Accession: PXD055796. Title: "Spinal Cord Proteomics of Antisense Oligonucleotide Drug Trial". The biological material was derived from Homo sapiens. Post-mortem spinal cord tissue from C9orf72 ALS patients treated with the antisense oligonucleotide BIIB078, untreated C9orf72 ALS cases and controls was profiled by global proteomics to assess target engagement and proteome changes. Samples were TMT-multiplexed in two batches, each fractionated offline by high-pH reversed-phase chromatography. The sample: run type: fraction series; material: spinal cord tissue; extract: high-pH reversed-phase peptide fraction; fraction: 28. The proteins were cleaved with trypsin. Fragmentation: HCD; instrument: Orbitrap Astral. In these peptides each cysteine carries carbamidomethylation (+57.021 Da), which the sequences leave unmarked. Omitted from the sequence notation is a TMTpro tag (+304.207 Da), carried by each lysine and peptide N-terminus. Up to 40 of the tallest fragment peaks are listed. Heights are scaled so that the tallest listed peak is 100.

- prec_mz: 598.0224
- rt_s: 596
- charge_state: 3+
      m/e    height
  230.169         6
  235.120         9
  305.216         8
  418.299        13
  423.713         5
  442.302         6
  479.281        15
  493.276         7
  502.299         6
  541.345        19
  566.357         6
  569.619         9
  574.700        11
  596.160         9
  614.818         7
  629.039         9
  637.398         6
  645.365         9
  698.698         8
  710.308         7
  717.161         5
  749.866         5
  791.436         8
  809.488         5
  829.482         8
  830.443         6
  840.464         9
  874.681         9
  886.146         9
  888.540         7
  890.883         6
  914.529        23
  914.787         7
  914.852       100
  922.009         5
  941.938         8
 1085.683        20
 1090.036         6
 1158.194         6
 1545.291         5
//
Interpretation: WATQLPHIPVAVR
Estimated probability: 0.90
Modifications: only the fixed ones
Error: -1.5 ppm
Explained intensity: 14%
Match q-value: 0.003
Organism: Homo sapiens
Order not fixed by the main ion series: W1-Q4, P6-I8, P9-V12
Marked peaks: 541.345: y5; 888.540: y8; 791.436: b4; 809.488: b12 2+; 637.398: y6-NH3; 645.365: b3-H2O; 305.216: tag ion